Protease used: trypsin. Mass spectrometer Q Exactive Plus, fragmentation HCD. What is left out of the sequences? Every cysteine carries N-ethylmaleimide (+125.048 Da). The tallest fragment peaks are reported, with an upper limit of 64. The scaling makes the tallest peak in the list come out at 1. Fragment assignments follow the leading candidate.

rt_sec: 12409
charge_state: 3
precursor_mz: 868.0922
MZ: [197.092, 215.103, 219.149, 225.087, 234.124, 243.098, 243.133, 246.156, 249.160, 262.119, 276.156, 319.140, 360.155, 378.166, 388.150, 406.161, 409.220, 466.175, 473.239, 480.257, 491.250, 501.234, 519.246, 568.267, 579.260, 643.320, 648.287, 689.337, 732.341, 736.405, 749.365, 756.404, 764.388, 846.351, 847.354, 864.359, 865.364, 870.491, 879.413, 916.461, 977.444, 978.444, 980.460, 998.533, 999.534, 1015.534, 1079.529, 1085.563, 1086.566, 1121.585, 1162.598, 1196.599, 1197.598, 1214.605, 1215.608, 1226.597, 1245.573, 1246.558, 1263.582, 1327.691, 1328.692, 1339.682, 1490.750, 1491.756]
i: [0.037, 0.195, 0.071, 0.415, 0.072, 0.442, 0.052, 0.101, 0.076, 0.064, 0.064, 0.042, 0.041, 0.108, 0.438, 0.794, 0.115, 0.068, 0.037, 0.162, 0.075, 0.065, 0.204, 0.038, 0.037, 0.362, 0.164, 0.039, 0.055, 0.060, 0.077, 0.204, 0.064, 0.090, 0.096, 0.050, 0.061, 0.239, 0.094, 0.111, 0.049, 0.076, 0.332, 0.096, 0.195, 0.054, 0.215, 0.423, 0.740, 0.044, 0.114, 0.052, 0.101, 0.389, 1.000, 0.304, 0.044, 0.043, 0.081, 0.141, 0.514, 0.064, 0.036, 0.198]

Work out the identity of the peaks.
ion	m/z
y2 +EK	276.156
y6	764.388
y7 +D	879.413
y8 +T	980.460
y9 +V	1079.529
y10 +F	1226.597
y11 +I	1339.682
b2 +NF	262.119
b3 +G	319.140
b4 +M(+15.99)	466.175
b5 +L	579.260
b7 +GL	749.365
b13	1263.582
y8-CH4SO	916.461
y9-CH4SO	1015.534
y10-CH4SO	1162.598
b7-NH3	732.341
b13-H2O	1245.573
b13-NH3	1246.558
a2	234.124

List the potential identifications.
NFGM(+15.99)LGLGTGNGQIFVTDM(+15.99)DLIEK
Assignment confidence: 99%

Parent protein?
E1 ubiquitin-activating enzyme (Uba1, Q8T0L3), residues 622 to 645.

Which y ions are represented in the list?
y2, y6, y7, y8, y9, y10 and y11.

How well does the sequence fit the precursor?
Taking 868.0891 as the calculated m/z, the error equals +3.6 ppm.